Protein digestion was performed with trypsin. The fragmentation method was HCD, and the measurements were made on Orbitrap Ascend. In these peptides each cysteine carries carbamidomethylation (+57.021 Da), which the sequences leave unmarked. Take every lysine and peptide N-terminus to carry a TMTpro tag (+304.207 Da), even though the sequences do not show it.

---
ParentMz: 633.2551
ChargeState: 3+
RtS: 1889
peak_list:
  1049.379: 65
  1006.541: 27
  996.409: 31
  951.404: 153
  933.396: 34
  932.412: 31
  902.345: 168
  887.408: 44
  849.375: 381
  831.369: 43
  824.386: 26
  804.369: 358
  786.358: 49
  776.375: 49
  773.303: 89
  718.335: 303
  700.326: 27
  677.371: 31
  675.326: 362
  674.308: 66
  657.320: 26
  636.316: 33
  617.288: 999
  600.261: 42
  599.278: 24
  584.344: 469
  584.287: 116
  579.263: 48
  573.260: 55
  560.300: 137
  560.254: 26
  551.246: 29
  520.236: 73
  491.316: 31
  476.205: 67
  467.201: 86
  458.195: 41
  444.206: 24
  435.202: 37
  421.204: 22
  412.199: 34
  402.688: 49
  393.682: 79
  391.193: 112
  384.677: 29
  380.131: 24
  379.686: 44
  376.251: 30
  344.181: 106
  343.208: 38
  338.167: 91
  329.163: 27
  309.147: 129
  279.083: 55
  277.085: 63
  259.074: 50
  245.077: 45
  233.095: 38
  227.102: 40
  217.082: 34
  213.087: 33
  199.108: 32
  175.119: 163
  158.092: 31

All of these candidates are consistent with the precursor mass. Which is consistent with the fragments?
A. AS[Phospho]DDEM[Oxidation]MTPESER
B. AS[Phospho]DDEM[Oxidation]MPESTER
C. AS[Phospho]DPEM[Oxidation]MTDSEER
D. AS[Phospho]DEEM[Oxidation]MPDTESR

A

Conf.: 99%
Interpreted peaks: 158.092 (y1-NH3); 175.119 (y1); 199.108 (internal TP); 217.082 (internal ES); 227.102 (internal PE); 233.095 (internal MT); 245.077 (internal DE); 259.074 (internal EM[Oxidation]-H2O); 277.085 (internal EM[Oxidation]); 279.083 (internal M[Oxidation]M); 309.147 (y5++); 376.251 (b1); 380.131 (internal M[Oxidation]MT); 391.193 (y3); 520.236 (y4); 560.300 (b3-H3PO4); 599.278 (y5-H2O); 600.261 (y5-NH3); 617.288 (y5); 675.326 (b4-H3PO4); 700.326 (y6-H2O); 718.335 (y6); 773.303 (b4); 804.369 (b5-H3PO4); 831.369 (y7-H2O); 849.375 (y7); 902.345 (b5); 932.412 (y8-CH4SO); 951.404 (b6-H3PO4); 996.409 (y8); 1049.379 (b6)